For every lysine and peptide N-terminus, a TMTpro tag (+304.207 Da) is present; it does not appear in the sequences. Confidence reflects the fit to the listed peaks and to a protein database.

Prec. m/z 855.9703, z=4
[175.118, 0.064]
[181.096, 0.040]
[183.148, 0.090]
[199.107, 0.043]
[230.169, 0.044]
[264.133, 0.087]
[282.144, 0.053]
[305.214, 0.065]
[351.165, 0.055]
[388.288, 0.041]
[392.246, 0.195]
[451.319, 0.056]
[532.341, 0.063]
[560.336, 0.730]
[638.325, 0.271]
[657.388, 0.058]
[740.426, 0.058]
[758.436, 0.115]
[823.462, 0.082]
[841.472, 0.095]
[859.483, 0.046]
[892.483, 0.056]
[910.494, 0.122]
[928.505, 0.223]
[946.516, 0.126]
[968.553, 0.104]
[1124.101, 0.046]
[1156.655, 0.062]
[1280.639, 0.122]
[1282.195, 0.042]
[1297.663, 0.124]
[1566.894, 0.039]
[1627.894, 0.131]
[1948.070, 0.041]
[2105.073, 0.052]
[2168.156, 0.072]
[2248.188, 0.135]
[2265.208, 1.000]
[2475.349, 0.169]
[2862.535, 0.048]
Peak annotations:
* 175.118 = y1
* 638.325 = y6
* 1297.663 = y12
* 1948.070 = y15
* 2168.156 = y17
* 2265.208 = y18
* 2475.349 = y20
* 392.246 = b1
* 560.336 = b3
* 657.388 = b4
* 758.436 = b5
* 859.483 = b6
* 946.516 = b7
* 1156.655 = b9
* 1280.639 = y12-NH3
* 2248.188 = y18-NH3
* 1124.101 = y18-H2O^2
* 740.426 = b5-H2O
* 841.472 = b6-H2O
* 532.341 = a3
* 181.096 = internal PT-H2O
* 199.107 = internal PT
* 968.553 = internal PGYAFK
* 305.214 = cleaved tag
Best hit: SPAPTTSPIPGYAFKPPPRPDFGTTGR
Confidence: 90%
Modified residues: only the fixed ones | Precursor error: +1.0 ppm | Share of listed intensity explained: 76% | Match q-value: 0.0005 | Source protein: Protein argonaute-2 (Ago2, Q8CJG0) | Taxon: Mus musculus | Peptide ends: one end was not made by the enzyme | Order not shown by the fragments: P2-A3, P8-I9, G11-Y12, A13-K15, P16-D21, F22-G26

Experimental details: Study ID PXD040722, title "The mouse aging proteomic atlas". The sample is from Mus musculus. The sample: strain: C57BL/6J; genotype: wild type; mixed in run: ages 6, 15, 24 and 30 months. The peptides come from proteins digested with trypsin. For these measurements the instrument was Orbitrap Fusion Lumos.